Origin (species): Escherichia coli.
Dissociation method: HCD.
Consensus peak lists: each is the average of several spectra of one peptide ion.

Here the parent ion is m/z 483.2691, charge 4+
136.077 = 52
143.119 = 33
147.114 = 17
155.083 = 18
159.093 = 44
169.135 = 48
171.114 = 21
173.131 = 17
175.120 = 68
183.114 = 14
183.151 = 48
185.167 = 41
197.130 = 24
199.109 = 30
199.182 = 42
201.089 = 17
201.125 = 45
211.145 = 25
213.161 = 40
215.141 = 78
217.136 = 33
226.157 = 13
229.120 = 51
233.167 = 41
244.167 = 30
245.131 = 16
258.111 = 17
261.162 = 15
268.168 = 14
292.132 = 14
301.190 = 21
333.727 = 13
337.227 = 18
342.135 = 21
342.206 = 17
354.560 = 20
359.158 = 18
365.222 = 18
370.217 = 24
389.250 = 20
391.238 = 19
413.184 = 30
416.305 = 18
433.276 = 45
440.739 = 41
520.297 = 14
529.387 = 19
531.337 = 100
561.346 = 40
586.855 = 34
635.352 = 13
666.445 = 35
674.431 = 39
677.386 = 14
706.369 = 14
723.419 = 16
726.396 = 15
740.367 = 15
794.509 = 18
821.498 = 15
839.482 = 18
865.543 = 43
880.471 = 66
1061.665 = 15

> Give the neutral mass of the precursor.
First m/z − 1.00728, then × 4: 1929.047 Da.

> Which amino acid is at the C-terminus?
Arginine (R).

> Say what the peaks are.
{"175.12": "y1+ +R", "416.31": "y3+ +IK", "529.39": "y4+ +L", "666.45": "y5+ +H", "333.73": "y5++", "794.51": "y6+ +Q", "865.54": "y7+ +A", "433.28": "y7++", "1061.67": "y9+ +PV", "531.34": "y9++", "354.56": "y9+++", "229.12": "b2+ +ID", "740.37": "b6+", "586.86": "y10-H2O++", "201.13": "a2+", "268.17": "int PVA", "342.14": "int DPE", "413.18": "int PEW", "159.09": "imm(W)"}

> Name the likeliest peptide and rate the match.
IDPEWVEPVAQHLIKR (confident, 99%)

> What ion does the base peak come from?
The peak at m/z 531.337 is the ion y9++, which here means the last 9 residues (PVAQHLIKR), charge 2+.